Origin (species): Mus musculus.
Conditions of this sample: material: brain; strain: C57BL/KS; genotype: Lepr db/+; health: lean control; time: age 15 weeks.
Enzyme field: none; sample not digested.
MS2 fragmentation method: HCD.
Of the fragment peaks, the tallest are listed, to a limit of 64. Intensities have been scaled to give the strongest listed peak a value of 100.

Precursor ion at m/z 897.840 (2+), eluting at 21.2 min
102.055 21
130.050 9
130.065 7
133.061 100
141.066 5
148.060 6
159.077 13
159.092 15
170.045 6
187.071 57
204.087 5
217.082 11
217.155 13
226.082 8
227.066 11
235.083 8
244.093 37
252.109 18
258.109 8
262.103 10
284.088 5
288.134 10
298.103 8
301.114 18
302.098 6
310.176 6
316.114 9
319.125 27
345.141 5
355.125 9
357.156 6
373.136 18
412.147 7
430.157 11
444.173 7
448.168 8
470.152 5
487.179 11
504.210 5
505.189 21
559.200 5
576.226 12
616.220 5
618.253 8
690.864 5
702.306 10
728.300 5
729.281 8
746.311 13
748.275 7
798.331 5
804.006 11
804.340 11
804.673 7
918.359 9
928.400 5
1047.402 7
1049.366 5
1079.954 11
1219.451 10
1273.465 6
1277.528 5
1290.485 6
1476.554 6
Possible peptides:
* WTSENQGDEGDAGEGEN | very high, 99%
PTMs: none | Theoretical neutral mass: 1793.6612 Da | Share of listed intensity explained: 71% | Bond coverage: 12 of 16 | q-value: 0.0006 | Protein: 14-3-3 protein beta/alpha (Ywhab, Q9CQV8) | Taxon: Mus musculus | Precursor neutral mass: 1793.665 Da | Residues the ladder does not order: W1-T2, S3-E4, G7-D8, G10-D11
Peak assignments: 102.055 is imm(E), 133.061 is y1+, 159.077 is internal-EG-CO, 159.092 is imm(W), 187.071 is internal-EG, 217.082 is internal-SE, 244.093 is y2-H2O+, 258.109 is internal-AGE, 262.103 is y2+, 288.134 is b2+, 298.103 is internal-EGE-H2O, 301.114 is y3-H2O+, 302.098 is y3-NH3+, 316.114 is internal-EGE, 319.125 is y3+, 357.156 is b3-H2O+, 373.136 is internal-EGDA, 430.157 is y4-H2O+, 448.168 is y4+, 487.179 is y5-H2O+, 504.210 is b4+, 505.189 is y5+, 559.200 is y6-NH3+, 576.226 is y6+, 618.253 is b5+, 728.300 is b6-H2O+, 729.281 is b6-NH3+, 746.311 is b6+, 748.275 is y8+, 918.359 is b8+, 1047.402 is b9+, 1049.366 is y11+, 1219.451 is b11+, 1273.465 is b12-NH3+, 1290.485 is b12+, 1476.554 is b14+